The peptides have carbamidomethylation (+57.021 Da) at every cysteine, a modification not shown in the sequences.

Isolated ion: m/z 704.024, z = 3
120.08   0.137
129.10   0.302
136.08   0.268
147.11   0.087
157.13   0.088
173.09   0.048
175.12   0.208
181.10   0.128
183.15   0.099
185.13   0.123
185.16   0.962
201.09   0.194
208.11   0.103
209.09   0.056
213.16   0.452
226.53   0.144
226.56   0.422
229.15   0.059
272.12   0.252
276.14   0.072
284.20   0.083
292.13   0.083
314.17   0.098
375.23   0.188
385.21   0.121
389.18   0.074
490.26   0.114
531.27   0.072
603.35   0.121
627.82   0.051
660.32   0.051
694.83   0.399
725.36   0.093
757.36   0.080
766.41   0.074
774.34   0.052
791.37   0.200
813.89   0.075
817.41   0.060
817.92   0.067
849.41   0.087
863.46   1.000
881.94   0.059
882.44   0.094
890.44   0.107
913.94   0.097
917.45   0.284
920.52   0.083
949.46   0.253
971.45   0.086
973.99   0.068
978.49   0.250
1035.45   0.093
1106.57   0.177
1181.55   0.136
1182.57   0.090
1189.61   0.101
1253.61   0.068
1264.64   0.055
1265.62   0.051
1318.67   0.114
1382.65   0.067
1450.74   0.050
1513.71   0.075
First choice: VLAEALMEM[+15.9949]KDPYIDTVR
Posterior probability: 0.90
Next best: VLAEALM[+15.9949]EMKDPYIDTVR (prob. 0.05)
Localization is not certain.
Modified residues: oxidation on M9 | Molecular formula: C92H152N22O30S2 | Monoisotopic mass: 2109.0486 Da | Explained intensity: 63% | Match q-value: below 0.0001 | Source protein: Ribosome-binding factor A (rbfA, H9UA09) | Location: 17-34 | Taxon: Fervidobacterium pennivorans | Order taken from the database: V1-L2, T16-V17
Peak labels (first sequence):
mz,ion
136.08,imm Y
173.09,internal AE-28
175.12,y1
185.16,a2
201.09,internal AE
213.16,b2
272.12,internal AEA
276.14,internal M[+15.9949]K
284.20,b3
314.17,internal LAE
375.23,y3
385.21,internal LAEA
490.26,y4
603.35,y5
725.36,y12-64^2+
757.36,y12^2+
766.41,y6
813.89,y13^2+
817.41,y14-64^2+
817.92,y14-64^2+ isotope
849.41,y14^2+
863.46,y7
881.94,y15-64^2+
882.44,y15-64^2+ isotope
913.94,y15^2+
917.45,y16-64^2+
949.46,y16^2+
978.49,y8
1106.57,y9
1253.61,y10
1318.67,y11-64
1382.65,y11
1513.71,y12

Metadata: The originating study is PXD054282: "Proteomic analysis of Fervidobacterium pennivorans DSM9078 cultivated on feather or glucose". The material is from Fervidobacterium pennivorans DSM 9078. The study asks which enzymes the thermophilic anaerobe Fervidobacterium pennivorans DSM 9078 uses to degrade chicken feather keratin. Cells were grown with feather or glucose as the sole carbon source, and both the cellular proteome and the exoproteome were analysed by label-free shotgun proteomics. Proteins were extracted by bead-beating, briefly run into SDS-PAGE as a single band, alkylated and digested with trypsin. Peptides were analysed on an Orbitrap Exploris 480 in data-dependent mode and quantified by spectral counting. Sample details: strain: DSM 9078; genome: CP003260. Cleaved with trypsin. Measurements were performed with Orbitrap Exploris 480 as the instrument.